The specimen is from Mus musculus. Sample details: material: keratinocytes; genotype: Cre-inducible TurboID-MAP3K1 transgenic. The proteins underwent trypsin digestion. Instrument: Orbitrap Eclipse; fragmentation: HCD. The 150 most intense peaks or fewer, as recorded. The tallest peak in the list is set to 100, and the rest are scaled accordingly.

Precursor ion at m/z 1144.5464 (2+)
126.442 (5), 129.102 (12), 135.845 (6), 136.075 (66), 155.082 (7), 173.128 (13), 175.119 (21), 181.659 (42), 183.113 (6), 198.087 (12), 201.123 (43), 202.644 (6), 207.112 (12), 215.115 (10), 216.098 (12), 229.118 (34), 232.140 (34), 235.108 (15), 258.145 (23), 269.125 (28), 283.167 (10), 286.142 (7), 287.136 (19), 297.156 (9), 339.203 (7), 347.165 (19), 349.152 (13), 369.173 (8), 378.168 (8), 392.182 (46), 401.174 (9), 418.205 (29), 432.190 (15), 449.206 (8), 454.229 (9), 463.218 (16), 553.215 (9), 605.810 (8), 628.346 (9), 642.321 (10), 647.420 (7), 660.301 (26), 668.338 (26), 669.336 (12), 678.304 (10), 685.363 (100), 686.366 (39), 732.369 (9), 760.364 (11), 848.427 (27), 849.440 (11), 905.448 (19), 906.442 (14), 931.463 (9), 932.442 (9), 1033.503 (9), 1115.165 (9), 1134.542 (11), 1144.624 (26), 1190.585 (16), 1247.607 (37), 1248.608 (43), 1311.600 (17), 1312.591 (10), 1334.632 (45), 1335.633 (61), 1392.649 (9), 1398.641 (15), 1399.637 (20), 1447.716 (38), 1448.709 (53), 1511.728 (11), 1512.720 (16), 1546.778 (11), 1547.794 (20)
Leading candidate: DLYANTVLSGGTTM(+15.99)YPGIAD(+57.02)R
Posterior probability: 0.35
Alternatives: DLYANTVLSGGTTM(+15.99)YPGLAD(+57.02)R (prob. 0.35)
The sequence fits with Ile and with Leu.
Annotation (top candidate):
ion	m/z
Y immonium	136.075
y1	175.119
internal GGT-H2O	198.087
a2	201.123
internal GGT	216.098
b2	229.118
internal LSG	258.145
internal ANT-H2O	269.125
internal ANT	287.136
internal PGIA	339.203
y2	347.165
internal YAN	349.152
b3	392.182
y3-NH3	401.174
y3	418.205
b4	463.218
b6-H2O	660.301
y6-NH3	668.338
y6-NH3 isotope	669.336
b6	678.304
y6	685.363
y6 isotope	686.366
y7	848.427
y8-CH4SO	931.463
y11-CH4SO	1190.585
y12-CH4SO	1247.607
y12-CH4SO isotope	1248.608
y12	1311.600
y13-CH4SO	1334.632
y13-CH4SO isotope	1335.633
y13	1398.641
y13 isotope	1399.637
y14-CH4SO	1447.716
y14-CH4SO isotope	1448.709
y14	1511.728
y14 isotope	1512.720
y15-CH4SO	1546.778
y15-CH4SO isotope	1547.794